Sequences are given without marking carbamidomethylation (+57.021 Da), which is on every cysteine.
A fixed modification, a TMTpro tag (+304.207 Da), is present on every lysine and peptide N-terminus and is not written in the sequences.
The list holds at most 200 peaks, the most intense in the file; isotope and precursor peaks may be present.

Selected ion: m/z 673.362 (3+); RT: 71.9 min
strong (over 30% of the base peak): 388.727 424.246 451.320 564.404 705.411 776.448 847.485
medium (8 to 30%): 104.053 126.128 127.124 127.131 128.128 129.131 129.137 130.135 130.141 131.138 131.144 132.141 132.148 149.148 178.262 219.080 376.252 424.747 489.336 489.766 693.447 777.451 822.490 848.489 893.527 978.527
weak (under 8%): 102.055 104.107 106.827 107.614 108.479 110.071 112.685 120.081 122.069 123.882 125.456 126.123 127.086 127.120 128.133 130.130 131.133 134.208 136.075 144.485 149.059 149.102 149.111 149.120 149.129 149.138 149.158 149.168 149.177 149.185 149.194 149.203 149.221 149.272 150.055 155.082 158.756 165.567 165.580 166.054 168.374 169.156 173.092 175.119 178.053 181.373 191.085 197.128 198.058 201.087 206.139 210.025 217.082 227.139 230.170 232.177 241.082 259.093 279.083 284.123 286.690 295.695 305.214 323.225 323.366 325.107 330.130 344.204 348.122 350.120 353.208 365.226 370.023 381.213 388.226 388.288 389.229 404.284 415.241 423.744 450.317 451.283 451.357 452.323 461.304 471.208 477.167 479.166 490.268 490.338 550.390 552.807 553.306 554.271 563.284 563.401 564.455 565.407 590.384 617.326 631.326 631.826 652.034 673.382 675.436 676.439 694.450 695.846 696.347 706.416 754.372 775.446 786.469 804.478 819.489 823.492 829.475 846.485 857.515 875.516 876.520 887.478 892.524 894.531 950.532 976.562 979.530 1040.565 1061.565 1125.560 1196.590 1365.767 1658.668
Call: AITDAAMM(ox)AEELK
Chance of being right: 90%
Mods: oxidation on M8
Formula: C74[13C]14H150N16[15N]4O28S2
Calculated mass: 2017.0721 Da
Share of listed intensity explained: 71%
Bonds covered: 12 of 12
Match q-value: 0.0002
Precursor neutral mass: 2017.064 Da
Fragment ions: 102.055 E immonium, 104.053 M immonium, 126.123 tag reporter, 126.128 tag reporter, 127.120 tag reporter, 127.124 tag reporter, 127.131 tag reporter, 128.128 tag reporter, 128.133 tag reporter, 129.131 tag reporter, 129.137 tag reporter, 130.130 tag reporter, 130.135 tag reporter, 130.141 tag reporter, 131.133 tag reporter, 131.138 tag reporter, 131.144 tag reporter, 132.141 tag reporter, 132.148 tag reporter, 173.092 internal AE-CO, 191.085 internal M(ox)A-CO, 201.087 internal AE, 217.082 internal TD, 219.080 internal M(ox)A, 241.082 internal EE-H2O, 259.093 internal EE, 279.083 internal MM(ox), 305.214 cleaved tag, 330.130 internal AEE, 348.122 internal M(ox)AE, 350.120 internal AMM(ox), 376.252 b1+, 451.320 y1+, 452.323 y1+ iso1, 477.167 internal M(ox)AEE, 479.166 internal MM(ox)AE, 489.336 b2+, 490.338 b2+ iso1, 564.404 y2+, 565.407 y2+ iso1, 590.384 b3+, 652.034 prec-CH4SO+++, 675.436 y3-H2O+, 676.439 y3-H2O+ iso1, 693.447 y3+, 694.450 y3+ iso1, 705.411 b4+, 706.416 b4+ iso1, 776.448 b5+, 777.451 b5+ iso1, 804.478 y4-H2O+, 819.489 a6+, 822.490 y4+, 823.492 y4+ iso1, 829.475 b6-H2O+, 847.485 b6+, 848.489 b6+ iso1, 875.516 y5-H2O+, 876.520 y5-H2O+ iso1, 893.527 y5+, 894.531 y5+ iso1, 950.532 a7+, 976.562 y6-CH4SO+, 978.527 b7+, 979.530 b7+ iso1, 1040.565 y6+, 1061.565 b8-CH4SO+, 1125.560 b8+, 1196.590 b9+

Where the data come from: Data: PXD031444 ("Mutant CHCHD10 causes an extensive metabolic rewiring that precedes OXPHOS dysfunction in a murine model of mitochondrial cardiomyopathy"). The material is from Mus musculus. The sample: material: heart. Proteins were proteolysed with trypsin. MS2 spectra: HCD, acquired on Orbitrap Fusion Lumos.